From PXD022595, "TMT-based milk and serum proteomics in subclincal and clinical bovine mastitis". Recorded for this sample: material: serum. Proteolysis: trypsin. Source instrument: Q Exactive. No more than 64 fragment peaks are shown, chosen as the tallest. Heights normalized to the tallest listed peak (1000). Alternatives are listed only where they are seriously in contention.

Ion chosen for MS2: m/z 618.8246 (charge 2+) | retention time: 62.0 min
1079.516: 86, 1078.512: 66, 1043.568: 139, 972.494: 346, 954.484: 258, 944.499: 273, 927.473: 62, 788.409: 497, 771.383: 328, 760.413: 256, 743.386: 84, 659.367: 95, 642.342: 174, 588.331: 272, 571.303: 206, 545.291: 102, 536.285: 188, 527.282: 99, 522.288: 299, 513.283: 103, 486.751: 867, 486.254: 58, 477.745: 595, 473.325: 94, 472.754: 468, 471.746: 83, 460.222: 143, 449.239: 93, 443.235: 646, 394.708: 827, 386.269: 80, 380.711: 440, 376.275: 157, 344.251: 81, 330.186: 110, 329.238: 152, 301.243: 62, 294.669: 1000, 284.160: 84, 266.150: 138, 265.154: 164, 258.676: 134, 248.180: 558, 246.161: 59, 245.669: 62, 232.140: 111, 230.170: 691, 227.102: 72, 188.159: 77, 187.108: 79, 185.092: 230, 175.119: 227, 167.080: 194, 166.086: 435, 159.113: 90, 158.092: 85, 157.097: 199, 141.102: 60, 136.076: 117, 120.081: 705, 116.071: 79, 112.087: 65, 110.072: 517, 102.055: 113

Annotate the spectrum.
166.09: y1, 265.15: y2, 449.24: y4, 386.27: b1, 588.33: b3, 659.37: b4, 330.19: b4^2, 788.41: b5, 394.71: b5^2, 443.24: b6^2, 972.49: b7, 486.75: b7^2, 536.29: b8^2, 571.30: b3-17, 642.34: b4-17, 771.38: b5-17, 954.48: b7-18, 477.75: b7-18^2, 527.28: b8-18^2, 760.41: a5, 944.50: a7, 157.10: int. PS-28, 159.11: int. SV-28, 167.08: int. PS-18, 185.09: int. PS, 187.11: int. SV, 227.10: int. EP, 266.15: int. PSV-18, 284.16: int. PSV, 102.06: immonium E, 112.09: immonium R-17, 120.08: immonium F, 230.17: intact tag

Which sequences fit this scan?
* [TMT6plex]-RSDAEPSVF	confident

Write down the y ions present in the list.
y1, y2 and y4.

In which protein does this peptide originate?
IGK protein (IGK, Q05B55), residues 133 to 141.

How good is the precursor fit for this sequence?
The calculated m/z equals 618.8247; accordingly, the error equals -0.2 ppm.

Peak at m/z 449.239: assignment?
m/z 449.239 = y4; the last 4 residues (PSVF), charge 1+.